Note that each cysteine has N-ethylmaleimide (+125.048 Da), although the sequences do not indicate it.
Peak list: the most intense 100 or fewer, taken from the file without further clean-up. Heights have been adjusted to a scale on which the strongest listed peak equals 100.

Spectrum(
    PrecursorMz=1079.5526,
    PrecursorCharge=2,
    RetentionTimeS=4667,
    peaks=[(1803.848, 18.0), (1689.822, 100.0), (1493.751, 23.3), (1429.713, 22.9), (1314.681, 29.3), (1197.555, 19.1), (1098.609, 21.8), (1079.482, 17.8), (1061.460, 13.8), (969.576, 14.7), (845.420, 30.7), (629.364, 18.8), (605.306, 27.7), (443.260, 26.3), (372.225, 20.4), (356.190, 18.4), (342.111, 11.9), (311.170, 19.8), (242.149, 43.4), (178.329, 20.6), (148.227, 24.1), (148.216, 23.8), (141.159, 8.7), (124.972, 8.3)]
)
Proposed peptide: GAILNPYDSEENLLSVAGPAK
Confidence in the match: 99%
PTMs: none; Elemental formula: C95H152N24O33; Error: -2.2 ppm; Bonds covered: 10 of 20; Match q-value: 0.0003; Observed mass: 2157.091 Da; Order taken from the database: G1-I3, P6-Y7, S9-E10, N12-L14, S15-V16, G18-K21
Peak identities: 1689.822: y16, 242.149: b3, 845.420: y16(2+), 1314.681: y13, 443.260: y5, 1429.713: y14, 1098.609: y11, 372.225: y4, 629.364: y7, 1803.848: y17, 969.576: y10

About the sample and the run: The study's record names Yarrowia lipolytica and Rhodotorula toruloides. Sample conditions: strain: IFO0880; material: cells; method: label-free data-dependent acquisition, Orbitrap Fusion Lumos. Enzyme: trypsin. Fragmentation | HCD.